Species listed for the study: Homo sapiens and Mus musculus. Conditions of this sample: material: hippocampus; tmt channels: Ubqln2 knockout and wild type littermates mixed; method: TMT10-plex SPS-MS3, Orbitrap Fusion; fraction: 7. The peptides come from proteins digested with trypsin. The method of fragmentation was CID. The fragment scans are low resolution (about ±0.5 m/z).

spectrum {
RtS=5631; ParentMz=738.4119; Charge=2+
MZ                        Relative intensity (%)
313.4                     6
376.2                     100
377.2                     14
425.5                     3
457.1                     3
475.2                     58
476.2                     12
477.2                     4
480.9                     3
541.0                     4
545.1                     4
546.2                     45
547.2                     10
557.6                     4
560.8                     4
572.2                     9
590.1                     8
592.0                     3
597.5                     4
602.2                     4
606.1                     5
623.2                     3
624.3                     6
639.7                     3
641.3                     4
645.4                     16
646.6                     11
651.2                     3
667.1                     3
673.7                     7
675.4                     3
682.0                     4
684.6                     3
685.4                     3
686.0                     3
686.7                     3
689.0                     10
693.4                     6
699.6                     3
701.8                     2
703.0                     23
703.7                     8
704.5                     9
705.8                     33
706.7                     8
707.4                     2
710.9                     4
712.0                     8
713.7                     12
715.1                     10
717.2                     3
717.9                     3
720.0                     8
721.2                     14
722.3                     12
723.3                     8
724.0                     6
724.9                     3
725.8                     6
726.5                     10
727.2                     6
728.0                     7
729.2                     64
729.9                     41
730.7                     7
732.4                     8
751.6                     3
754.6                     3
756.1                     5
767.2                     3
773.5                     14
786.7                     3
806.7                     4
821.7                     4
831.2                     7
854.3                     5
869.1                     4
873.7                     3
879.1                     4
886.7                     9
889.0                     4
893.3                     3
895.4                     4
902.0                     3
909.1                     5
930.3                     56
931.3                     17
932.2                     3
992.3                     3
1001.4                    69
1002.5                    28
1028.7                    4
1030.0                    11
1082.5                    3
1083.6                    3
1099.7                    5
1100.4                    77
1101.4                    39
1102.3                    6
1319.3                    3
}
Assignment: (+42.01)-STETELQVAVK(+229.16)
Confidence: secure
Error: +0.7 ppm
Intensity explained: 57%
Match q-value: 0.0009
Measured neutral mass: 1474.809 Da
What each peak is:
  376.2 y1
  475.2 y2
  546.2 y3
  645.4 y4
  773.5 y5
  590.1 b5
  831.2 b7
  930.3 b8
  1001.4 b9
  1100.4 b10
  572.2 b5-18
  1082.5 b10-18
  729.2 p-18^2+
  377.2 y1 iso1
  476.2 y2 iso1
  547.2 y3 iso1
  931.3 b8 iso1
  1002.5 b9 iso1
  1101.4 b10 iso1